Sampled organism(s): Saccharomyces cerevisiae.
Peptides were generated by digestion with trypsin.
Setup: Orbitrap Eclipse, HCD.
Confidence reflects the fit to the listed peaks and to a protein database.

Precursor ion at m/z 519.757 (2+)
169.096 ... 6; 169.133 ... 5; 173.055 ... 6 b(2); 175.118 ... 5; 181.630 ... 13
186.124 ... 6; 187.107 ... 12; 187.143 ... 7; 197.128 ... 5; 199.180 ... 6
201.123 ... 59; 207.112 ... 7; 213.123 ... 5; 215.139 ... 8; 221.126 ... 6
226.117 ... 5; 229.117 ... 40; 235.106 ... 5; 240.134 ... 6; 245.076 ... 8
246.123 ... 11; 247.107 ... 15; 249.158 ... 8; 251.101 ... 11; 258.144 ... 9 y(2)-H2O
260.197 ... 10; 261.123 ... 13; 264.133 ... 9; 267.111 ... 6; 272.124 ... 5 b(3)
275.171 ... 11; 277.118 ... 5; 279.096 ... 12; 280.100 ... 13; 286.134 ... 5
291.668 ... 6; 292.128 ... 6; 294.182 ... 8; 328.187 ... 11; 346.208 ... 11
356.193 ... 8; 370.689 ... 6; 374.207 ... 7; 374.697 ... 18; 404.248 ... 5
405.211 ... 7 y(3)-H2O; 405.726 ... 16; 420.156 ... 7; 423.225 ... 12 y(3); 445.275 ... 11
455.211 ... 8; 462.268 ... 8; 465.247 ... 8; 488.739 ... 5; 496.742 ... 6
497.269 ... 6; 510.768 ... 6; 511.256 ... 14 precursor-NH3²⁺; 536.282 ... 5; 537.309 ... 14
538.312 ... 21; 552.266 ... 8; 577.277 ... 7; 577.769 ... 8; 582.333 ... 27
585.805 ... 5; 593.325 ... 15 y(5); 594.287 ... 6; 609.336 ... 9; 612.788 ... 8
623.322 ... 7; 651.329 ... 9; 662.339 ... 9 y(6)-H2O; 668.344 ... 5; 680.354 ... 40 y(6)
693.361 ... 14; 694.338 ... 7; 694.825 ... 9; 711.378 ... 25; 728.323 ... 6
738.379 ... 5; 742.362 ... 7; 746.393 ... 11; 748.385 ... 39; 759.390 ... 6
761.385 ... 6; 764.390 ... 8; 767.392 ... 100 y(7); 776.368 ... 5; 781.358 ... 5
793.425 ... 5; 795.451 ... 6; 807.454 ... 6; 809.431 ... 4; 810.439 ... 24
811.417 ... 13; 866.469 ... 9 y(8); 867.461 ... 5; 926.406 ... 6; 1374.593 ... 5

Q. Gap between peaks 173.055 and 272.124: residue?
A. Observed difference: 99.069. Matching residue: valine (V). Residue mass: 99.068.

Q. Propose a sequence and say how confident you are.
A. GDVSSGLFEK (almost certain, 99%)

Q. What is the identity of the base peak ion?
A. The ion y(7) accounts for m/z 767.392: the last 7 residues (SSGLFEK), charge 1+.